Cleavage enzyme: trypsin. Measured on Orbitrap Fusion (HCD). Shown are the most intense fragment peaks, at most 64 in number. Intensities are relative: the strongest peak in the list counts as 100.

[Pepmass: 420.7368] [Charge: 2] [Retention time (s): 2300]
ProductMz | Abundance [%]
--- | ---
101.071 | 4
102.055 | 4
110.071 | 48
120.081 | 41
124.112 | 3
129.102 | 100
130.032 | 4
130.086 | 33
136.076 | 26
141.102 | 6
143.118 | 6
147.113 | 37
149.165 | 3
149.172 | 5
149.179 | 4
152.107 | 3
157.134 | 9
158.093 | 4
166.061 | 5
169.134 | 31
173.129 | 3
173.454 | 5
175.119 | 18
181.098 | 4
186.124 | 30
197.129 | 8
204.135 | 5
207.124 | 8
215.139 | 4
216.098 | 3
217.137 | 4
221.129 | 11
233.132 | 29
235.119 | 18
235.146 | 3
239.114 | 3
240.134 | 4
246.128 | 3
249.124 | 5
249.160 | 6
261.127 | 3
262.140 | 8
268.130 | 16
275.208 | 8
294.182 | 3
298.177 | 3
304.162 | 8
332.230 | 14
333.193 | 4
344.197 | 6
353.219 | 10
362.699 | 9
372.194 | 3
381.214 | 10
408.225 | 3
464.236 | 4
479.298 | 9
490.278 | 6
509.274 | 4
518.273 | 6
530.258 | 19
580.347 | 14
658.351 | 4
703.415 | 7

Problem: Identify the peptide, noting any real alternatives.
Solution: M(+15.99)ITFGKK
Probability correct: 0.99

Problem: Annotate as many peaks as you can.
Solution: F immonium = 120.081; y1-H2O = 129.102; y1-NH3 = 130.086; y1 = 147.113; b2-CH4SO = 197.129; a2 = 233.132; b2 = 261.127; y2 = 275.208; b3-CH4SO = 298.177; y3 = 332.230; internal FGK = 333.193; y4 = 479.298; y5 = 580.347

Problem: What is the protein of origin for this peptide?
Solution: Large ribosomal subunit protein bL17 (rplQ, Q8RE45), residues 51 to 57.

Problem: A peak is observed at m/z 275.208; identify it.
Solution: m/z 275.208 is due to y2, that is, the last 2 residues (KK), charge 1+.

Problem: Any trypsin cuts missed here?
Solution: 1 skipped, after K6.

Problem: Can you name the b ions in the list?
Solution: b2.